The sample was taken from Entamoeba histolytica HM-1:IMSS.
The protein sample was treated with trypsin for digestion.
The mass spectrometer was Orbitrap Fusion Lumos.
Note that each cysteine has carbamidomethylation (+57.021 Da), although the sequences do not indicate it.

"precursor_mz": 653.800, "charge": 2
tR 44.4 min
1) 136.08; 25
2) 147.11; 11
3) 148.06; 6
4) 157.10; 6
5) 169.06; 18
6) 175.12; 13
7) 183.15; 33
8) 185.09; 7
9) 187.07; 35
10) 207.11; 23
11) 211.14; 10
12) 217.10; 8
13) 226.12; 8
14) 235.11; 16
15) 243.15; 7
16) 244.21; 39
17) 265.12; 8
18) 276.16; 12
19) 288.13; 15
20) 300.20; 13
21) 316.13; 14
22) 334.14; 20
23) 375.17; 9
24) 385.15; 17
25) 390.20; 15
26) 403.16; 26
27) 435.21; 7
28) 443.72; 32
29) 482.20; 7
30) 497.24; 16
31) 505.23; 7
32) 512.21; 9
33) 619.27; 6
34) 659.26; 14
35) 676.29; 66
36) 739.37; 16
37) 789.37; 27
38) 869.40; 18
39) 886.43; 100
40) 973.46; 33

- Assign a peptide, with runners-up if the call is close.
  EGFSPIGNDNKE, very strong

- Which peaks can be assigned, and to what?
  148.06 [y1], 276.16 [y2], 390.20 [y3], 505.23 [y4], 619.27 [y5], 676.29 [y6], 789.37 [y7], 886.43 [y8], 443.72 [y8++], 973.46 [y9], 187.07 [b2], 334.14 [b3], 659.26 [y6-NH3], 869.40 [y8-NH3], 435.21 [y8-NH3++], 169.06 [b2-H2O], 316.13 [b3-H2O], 403.16 [b4-H2O], 157.10 [int(SP-CO)], 183.15 [int(PI-CO)], 185.09 [int(SP)], 207.11 [int(FS-CO)], 211.14 [int(PI)], 217.10 [int(FS-H2O)], 235.11 [int(FS)], 243.15 [int(NK)], 497.24 [int(PIGND)]

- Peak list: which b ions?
  b2 and b3.